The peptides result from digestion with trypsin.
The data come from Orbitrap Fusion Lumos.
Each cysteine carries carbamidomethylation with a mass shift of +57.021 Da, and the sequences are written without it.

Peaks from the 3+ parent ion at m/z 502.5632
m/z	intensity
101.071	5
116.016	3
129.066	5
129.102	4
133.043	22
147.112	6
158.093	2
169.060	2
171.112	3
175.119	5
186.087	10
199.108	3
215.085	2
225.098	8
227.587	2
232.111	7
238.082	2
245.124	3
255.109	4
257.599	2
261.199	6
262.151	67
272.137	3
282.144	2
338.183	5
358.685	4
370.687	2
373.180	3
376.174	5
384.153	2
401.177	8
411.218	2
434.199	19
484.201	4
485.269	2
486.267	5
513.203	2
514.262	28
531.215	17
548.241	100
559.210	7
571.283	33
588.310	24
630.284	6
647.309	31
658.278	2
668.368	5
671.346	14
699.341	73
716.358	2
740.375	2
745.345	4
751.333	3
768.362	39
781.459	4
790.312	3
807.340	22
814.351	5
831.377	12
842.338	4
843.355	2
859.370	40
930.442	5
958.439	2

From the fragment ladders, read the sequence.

Converting the precursor at m/z 502.5632 (3+) to neutral mass gives 1504.668 Da.

Start at 19.018 (water plus a proton) and follow the y series from the C-terminus:
y1 175.119: +156.101 = R
y2 262.151: +87.032 = S
y4 434.199: +172.048 = a gap, perhaps D + G
y5 548.241: +114.042 = N
y6 647.309: +99.068 = V
y7 807.340: +160.031 = C(+57.02)
Subtract the last y ion from the whole peptide (MH+): 698.34 = residues left unassigned

b ions, from the N-terminus, starting at a proton (1.007):
b2 272.137: +271.130 = a gap, perhaps D + R
b3 401.177: +129.040 = E
b4 514.262: +113.085 = L/I
b5 571.283: +57.021 = G
b6 699.341: +128.058 = Q
b7 859.370: +160.029 = C(+57.02)
b8 958.439: +99.069 = V

Sequence with mass gaps: <271.130>ELGQCVN<172.048>SR. Leu and Ile weigh the same, so both are written L.

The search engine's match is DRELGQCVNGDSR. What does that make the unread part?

- DR: calculated 271.128, observed 271.130
- GD: calculated 172.048, observed 172.048
The peptide's calculated mass is 1504.669 Da.

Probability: 99%
Fragment ions: [(175.119, "y1"), (262.151, "y2"), (434.199, "y4"), (548.241, "y5"), (647.309, "y6"), (807.340, "y7"), (272.137, "b2"), (401.177, "b3"), (514.262, "b4"), (571.283, "b5"), (699.341, "b6"), (859.370, "b7"), (958.439, "b8"), (158.093, "y1-NH3"), (245.124, "y2-NH3"), (531.215, "y5-NH3"), (630.284, "y6-NH3"), (790.312, "y7-NH3"), (255.109, "b2-NH3"), (384.153, "b3-NH3"), (842.338, "b7-NH3"), (373.180, "a3"), (486.267, "a4"), (671.346, "a6"), (831.377, "a7"), (930.442, "a8"), (171.112, "internal-LG"), (186.087, "internal-GQ"), (101.071, "Q immonium"), (133.043, "C(cam) immonium")]